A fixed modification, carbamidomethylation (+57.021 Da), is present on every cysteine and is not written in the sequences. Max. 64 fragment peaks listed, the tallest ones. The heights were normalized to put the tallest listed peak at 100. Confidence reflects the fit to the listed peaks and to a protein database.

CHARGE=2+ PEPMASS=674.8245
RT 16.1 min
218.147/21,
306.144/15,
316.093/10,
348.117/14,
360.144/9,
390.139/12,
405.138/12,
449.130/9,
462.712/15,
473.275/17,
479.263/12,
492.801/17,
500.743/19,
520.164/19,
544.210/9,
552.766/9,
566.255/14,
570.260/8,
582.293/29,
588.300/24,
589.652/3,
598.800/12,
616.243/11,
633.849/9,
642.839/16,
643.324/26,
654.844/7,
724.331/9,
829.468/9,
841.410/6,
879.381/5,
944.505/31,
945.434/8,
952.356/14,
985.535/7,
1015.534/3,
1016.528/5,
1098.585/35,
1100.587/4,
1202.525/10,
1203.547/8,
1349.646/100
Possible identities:
- ADM[Oxidation]ADLKDSPAAK (very strong, 99%)
PTMs: oxidation on M3
Theoretical neutral mass: 1347.6340 Da
Share of listed intensity explained: 28%
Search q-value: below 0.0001
Protein match: Lysozyme inhibitor LprI-like N-terminal domain-containing protein (CCNA_03089, A0A0H3CBD6)
Protein positions: 70-82
Observed mass: 1347.634 Da
Peak assignments: y2 at 218.147; b3-H2O at 316.093; b4 at 405.138; DM[Oxidation]AD internal at 449.130; y5 at 473.275; b5 at 520.164; b11++ at 566.255; y6 at 588.300; y8 at 829.468; y9 at 944.505; y10 at 1015.534; b12 at 1202.525

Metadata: In terms of species, the sample is from Caulobacter vibrioides NA1000. The sample: strain: NA1000; material: whole cells. The digestion used trypsin. The instrument in this experiment was timsTOF Pro.